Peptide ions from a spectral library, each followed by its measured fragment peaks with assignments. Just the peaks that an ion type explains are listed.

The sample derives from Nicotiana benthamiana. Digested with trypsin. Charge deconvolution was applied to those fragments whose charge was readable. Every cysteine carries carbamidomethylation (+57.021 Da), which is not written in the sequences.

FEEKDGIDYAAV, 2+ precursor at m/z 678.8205
[
[118.086, 18] "y1"
[120.081, 60] "Imm-F"
[136.076, 100] "Imm-Y"
[143.081, 11] "AA internal"
[189.123, 40] "y2"
[249.123, 14] "a2"
[277.118, 16] "b2"
[819.387, 7] "b7"
[934.415, 60] "b8"
[1069.483, 24] "a9"
[1097.474, 33] "b9"
[1140.522, 7] "a10"
[1168.514, 15] "b10"
]
Probability correct: 99%

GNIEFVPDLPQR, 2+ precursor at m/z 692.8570
[
[120.081, 12] "Imm-F"
[172.071, 21] "b2"
[326.171, 12] "PDL internal"
[513.314, 28] "y4"
[725.393, 100] "y6"
[824.462, 34] "y7"
[971.528, 42] "y8"
[1082.557, 15] "b10"
[1100.573, 28] "y9"
]
Probability correct: 90%

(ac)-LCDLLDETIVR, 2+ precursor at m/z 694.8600
[
[128.107, 70] "a1"
[175.119, 28] "y1"
[431.159, 68] "b3"
[617.359, 24] "y5"
[732.388, 77] "y6"
[845.472, 100] "y7"
[958.555, 45] "y8"
[1073.580, 70] "y9"
[1233.617, 41] "y10"
]
Probability correct: 85%